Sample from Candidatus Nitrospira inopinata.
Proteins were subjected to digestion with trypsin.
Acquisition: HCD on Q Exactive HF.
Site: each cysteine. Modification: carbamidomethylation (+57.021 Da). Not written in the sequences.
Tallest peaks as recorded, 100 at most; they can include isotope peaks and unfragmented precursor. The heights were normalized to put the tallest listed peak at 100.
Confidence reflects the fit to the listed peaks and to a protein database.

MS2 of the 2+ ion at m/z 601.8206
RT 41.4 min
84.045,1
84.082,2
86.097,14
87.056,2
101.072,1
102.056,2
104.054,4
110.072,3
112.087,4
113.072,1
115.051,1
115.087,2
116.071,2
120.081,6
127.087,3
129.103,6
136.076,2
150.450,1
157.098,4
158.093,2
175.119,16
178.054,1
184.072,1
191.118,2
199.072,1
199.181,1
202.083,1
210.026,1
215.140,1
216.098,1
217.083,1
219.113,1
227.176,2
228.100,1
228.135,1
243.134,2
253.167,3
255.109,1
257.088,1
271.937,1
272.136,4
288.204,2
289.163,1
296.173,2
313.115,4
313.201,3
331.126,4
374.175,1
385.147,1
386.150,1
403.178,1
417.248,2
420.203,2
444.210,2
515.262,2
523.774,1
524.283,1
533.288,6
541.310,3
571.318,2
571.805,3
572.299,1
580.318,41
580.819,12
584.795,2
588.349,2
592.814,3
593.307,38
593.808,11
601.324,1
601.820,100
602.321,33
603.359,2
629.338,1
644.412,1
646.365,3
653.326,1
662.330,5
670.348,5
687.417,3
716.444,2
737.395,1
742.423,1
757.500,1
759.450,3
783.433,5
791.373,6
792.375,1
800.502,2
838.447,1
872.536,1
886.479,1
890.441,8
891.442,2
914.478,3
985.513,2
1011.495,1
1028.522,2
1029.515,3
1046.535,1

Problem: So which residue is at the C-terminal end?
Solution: R, arginine.

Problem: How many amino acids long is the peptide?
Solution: It has 9 residues.

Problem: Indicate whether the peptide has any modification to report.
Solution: Yes, this peptide carries carbamylation on the N-terminus.

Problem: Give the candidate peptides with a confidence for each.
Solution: (carb)-LRVEELMNR
Certainty: probable

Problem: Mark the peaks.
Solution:
y1 175.12
y2 289.16
y3 420.20
y4 533.29
y5 662.33
y6 791.37
y7 890.44
y8 1046.54
y8++ 523.77
b1 157.10
b2 313.20
b4 541.31
b5 670.35
b6 783.43
b7 914.48
b8 1028.52
y1-NH3 158.09
y2-NH3 272.14
y3-NH3 403.18
y8-NH3 1029.52
y8-NH3++ 515.26
b2-NH3 296.17
b4-NH3 524.28
b5-NH3 653.33
b8-NH3 1011.50
a1 129.10
a7 886.48
parent-H2O++ 592.81
parent-NH3++ 593.31
parent++ 601.82
internal-EL-CO 215.14
internal-EL 243.13
internal-ELM 374.18
immonium E-H2O 84.05
immonium L/I 86.10
immonium N 87.06
immonium E 102.06
immonium M 104.05
immonium R-NH3 112.09
parent-NH3++ isotope 593.81
parent++ isotope 602.32
y6 isotope 792.38
y7 isotope 891.44

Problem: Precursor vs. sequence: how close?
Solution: Calculated m/z 601.8191 implies an error of +2.4 ppm.

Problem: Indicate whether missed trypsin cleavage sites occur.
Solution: missed=1; after R2.

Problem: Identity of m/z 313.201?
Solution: The signal at m/z 313.201 corresponds to b2, namely the first 2 residues (LR), charge 1+.